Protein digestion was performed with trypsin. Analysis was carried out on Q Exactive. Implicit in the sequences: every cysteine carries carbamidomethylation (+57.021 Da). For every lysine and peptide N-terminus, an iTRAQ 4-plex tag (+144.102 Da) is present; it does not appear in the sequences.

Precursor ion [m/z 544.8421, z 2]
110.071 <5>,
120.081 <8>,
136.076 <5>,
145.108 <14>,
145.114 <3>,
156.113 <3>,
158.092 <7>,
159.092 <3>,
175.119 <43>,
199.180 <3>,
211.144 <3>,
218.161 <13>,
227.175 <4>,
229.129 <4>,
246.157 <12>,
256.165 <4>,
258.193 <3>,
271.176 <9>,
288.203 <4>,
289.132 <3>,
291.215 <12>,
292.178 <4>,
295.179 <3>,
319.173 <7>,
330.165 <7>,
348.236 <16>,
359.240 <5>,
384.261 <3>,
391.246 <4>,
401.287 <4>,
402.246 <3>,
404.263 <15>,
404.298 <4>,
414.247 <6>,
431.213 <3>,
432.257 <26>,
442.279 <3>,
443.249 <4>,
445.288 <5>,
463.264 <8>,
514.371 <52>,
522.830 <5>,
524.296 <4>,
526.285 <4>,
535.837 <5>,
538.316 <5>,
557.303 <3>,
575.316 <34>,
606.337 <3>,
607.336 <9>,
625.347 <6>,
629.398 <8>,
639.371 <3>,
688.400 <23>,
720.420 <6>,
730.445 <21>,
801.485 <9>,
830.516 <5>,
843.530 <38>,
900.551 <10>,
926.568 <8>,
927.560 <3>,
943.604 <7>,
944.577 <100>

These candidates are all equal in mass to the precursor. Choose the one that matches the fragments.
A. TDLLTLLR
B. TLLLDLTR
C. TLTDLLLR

Which one? C, TLTDLLLR. Count of matched b and y ions: 7 for A, 5 for B and 12 for C.

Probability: 99%
Interpreted peaks: 145.108 = cleaved tag, 158.092 = y1-NH3, 175.119 = y1, 199.180 = internal LL-CO, 218.161 = a1, 227.175 = internal LL, 246.157 = b1, 271.176 = y2-NH3, 288.203 = y2, 330.165 = internal LTD, 359.240 = b2, 384.261 = y3-NH3, 401.287 = y3, 442.279 = b3-H2O, 443.249 = internal LTDL, 514.371 = y4, 535.837 = parent-H2O 2+, 557.303 = b4-H2O, 575.316 = b4, 629.398 = y5, 688.400 = b5, 730.445 = y6, 801.485 = b6, 843.530 = y7